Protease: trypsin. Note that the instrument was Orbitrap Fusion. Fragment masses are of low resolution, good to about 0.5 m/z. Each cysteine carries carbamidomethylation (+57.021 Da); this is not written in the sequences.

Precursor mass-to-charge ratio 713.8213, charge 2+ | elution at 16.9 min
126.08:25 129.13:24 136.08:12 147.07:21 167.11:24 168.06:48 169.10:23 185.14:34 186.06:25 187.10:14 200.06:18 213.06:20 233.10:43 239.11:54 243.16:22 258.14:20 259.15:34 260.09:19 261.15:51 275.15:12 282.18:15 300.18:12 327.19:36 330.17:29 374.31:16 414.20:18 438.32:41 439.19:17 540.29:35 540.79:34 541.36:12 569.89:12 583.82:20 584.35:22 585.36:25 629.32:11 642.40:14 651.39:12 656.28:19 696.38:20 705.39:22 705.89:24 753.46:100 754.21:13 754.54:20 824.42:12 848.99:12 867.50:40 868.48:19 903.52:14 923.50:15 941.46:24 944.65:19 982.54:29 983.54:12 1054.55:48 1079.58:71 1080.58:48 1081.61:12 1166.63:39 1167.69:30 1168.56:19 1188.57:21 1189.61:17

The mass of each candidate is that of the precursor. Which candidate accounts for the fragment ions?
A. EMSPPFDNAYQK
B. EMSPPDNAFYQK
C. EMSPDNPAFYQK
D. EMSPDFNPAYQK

Answer: C
Compare the matched b and y ions: 9 for A, 11 for B, 13 for C and 10 for D.

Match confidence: secure
Assigned peaks:
y1-H2O: 129.13
immonium Y: 136.08
y1: 147.07
a2: 233.10
b2-H2O: 243.16
b2: 261.15
y2: 275.15
b3-H2O: 330.17
y3: 438.32
y9^2: 540.29
y10^2: 583.82
y4: 585.36
b6-H2O or y5: 656.28
y6: 753.46
b8-H2O: 824.42
y7: 867.50
y7 isotope: 868.48
y8: 982.54
y8 isotope: 983.54
y9: 1079.58
y9 isotope: 1080.58
y10: 1166.63
y10 isotope: 1167.69